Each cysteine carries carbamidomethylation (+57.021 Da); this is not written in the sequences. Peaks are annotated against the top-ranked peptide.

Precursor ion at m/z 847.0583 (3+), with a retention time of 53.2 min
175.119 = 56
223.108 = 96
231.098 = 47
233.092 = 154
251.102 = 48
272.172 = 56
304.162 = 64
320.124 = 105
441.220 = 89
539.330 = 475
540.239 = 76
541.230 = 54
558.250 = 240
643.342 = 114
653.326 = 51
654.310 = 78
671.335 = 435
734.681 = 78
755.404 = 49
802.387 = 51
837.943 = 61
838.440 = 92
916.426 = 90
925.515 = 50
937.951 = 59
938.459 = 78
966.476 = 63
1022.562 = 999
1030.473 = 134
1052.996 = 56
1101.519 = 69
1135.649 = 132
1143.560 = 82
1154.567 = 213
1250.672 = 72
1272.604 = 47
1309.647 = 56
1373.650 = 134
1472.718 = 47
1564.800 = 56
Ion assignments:
mz,ion
175.119,y1 +R
304.162,y2 +E
441.220,y3 +H
802.387,y6 +TM[Oxidation]L
916.426,y7 +N
1030.473,y8 +N
1143.560,y9 +L
1272.604,y10 +E
1373.650,y11 +T
1472.718,y12 +V
937.951,y16^2+
1052.996,y18^2+ +TE
1101.519,y19^2+ +P
734.681,y19^3+
251.102,b2 +YS
966.476,y8-CH4SO
1309.647,y11-CH4SO
233.092,b2-H2O
320.124,b3-H2O
223.108,a2
938.459,y16^2+ isotope
Sequences that fit:
1. YSSPTETETAVTELNNTM[Oxidation]LHER [99%]
PTMs: oxidation on M18
Bonds covered: 14 of 21
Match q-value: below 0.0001
Source protein: RRM domain-containing protein (Esi_0283_0009, D8LK87)
Observed mass: 2538.153 Da
Order taken from the database: Y1-S2, T5-E6, T7-A10, T17-L19
Another precursor seems to contribute: KGEQDIPGLTDAPVPR, charge 2, m/z 846.95; its peaks: y2 272.172, y5 539.330, b5 558.250, b6 671.335, y7 755.404, y9 925.515, y10 1022.562, y11 1135.649, b11 1154.567, y12 1250.672, y15 1564.800

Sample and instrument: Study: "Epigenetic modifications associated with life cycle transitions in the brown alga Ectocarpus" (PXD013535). This sample is of Ectocarpus siliculosus origin. Proteolytic enzyme: trypsin. The instrument was Q Exactive HF-X, and the fragmentation method was HCD.